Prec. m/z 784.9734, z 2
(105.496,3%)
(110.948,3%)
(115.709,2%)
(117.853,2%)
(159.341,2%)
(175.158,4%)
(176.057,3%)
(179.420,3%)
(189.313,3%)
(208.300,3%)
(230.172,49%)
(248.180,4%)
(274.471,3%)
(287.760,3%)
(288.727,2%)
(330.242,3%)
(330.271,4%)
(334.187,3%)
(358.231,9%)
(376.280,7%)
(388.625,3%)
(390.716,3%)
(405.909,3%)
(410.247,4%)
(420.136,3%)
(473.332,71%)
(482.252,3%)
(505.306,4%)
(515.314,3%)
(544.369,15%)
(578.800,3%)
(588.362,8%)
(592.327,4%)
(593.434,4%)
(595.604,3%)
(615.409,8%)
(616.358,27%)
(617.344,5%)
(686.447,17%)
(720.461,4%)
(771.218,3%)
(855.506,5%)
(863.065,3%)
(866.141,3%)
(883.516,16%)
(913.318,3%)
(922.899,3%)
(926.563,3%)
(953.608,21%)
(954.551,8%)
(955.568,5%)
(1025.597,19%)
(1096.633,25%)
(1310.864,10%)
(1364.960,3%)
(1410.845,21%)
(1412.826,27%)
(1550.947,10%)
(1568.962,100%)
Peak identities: 376.28 is y1+ +K[TMT6plex] | 473.33 is y2+ +P | 544.37 is y3+ +A | 615.41 is y4+ +A | 686.45 is y5+ +A | 953.61 is y8+ +PAV | 1310.86 is y9+ +K[TMT6plex] | 720.46 is y10++ +E | 616.36 is b3+ +EEK[TMT6plex] | 883.52 is b6+ +PAV | 954.55 is b7+ +A | 1025.60 is b8+ +A | 1096.63 is b9+ +A | 588.36 is a3+ | 926.56 is a7+ | 1568.96 is prec+ | 410.25 is int. PAVAA | 230.17 is whole tag
Sequences that fit:
* EEK[TMT6plex]PAVAAAPK[TMT6plex]: 99%
Theoretical neutral mass: 1567.9339 Da
Precursor error: -1.1 ppm
Cleavages seen: 8 of 10
Protein match: Alpha-crystallin B chain (Cryab, P23927)
Species: Mus musculus
Order not fixed by the main ion series: P4-V6

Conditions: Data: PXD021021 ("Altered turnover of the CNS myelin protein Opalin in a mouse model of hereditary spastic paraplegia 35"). Biological source: Mus musculus. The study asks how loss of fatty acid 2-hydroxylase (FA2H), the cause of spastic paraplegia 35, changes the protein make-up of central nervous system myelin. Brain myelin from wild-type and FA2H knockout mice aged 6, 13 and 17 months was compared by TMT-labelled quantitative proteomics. The sample: material: brain myelin; mixed conditions: wild type and FA2H knockout at 6, 13 and 17 months. Proteolytic enzyme: trypsin. Data were collected on LTQ Orbitrap Velos. The peak lists were processed by MaxQuant, which moves fragments of known charge to their 1+ m/z.